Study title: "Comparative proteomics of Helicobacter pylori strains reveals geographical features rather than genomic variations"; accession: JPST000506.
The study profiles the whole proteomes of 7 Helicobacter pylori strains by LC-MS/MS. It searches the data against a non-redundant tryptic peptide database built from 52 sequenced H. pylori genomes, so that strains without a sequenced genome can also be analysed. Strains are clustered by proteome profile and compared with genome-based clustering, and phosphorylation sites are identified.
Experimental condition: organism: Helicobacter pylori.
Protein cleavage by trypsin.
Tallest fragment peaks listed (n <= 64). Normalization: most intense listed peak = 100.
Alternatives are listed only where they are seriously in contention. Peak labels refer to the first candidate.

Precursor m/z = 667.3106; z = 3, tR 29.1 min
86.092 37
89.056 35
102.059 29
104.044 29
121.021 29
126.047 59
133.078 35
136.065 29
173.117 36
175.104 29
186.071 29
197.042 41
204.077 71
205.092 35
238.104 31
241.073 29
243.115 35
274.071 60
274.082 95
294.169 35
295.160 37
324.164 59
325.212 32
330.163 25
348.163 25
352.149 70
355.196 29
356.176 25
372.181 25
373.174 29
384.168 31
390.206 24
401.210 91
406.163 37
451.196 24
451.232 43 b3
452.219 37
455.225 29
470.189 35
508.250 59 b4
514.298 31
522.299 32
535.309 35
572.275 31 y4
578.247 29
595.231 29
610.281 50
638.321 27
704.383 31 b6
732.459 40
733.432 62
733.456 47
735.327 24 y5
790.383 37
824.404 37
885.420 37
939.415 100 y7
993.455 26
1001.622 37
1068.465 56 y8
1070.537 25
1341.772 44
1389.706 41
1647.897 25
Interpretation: (+57.02)-FFVGPVVEEGFYYDFK, probability 40%
Precursor neutral mass: 1998.910 Da